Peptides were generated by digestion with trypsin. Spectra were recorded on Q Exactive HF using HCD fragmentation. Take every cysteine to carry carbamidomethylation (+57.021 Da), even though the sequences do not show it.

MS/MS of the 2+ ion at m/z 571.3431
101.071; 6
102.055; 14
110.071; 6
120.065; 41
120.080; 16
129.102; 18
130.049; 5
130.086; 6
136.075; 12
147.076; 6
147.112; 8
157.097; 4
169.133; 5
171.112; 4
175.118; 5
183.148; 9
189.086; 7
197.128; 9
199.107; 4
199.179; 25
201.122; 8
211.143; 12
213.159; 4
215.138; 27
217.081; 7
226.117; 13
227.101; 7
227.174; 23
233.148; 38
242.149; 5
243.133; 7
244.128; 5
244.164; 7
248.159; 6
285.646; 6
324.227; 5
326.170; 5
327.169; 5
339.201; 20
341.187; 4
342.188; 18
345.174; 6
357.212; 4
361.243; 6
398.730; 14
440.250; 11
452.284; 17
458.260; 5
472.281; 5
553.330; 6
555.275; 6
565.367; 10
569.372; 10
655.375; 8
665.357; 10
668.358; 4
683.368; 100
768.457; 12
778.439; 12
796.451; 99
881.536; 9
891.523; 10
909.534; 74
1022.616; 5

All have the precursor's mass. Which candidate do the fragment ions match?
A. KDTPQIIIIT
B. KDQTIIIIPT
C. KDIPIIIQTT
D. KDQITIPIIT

KDTPQIIIIT, candidate A. Matched b and y ions: 11 for A, 3 for B, 4 for C and 7 for D.

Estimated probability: 0.99
Annotated peaks: 101.071 -> Q immonium, 102.055 -> y1-H2O, 120.065 -> y1, 171.112 -> int. TP-CO, 189.086 -> int. DT-CO, 199.107 -> int. TP, 199.179 -> int. II-CO, 215.138 -> y2-H2O, 217.081 -> int. DT, 226.117 -> b2-H2O, 227.101 -> b2-NH3, 227.174 -> int. II, 233.148 -> y2, 242.149 -> int. QI, 244.128 -> b2, 285.646 -> b5(2+), 339.201 -> int. PQI, 342.188 -> b6(2+), 345.174 -> b3, 398.730 -> b7(2+), 440.250 -> int. TPQI, 452.284 -> int. PQII, 565.367 -> int. PQIII, 655.375 -> a6, 665.357 -> b6-H2O, 683.368 -> b6, 768.457 -> a7, 778.439 -> b7-H2O, 796.451 -> b7, 881.536 -> y8-NH3, 891.523 -> b8-H2O, 909.534 -> b8, 1022.616 -> b9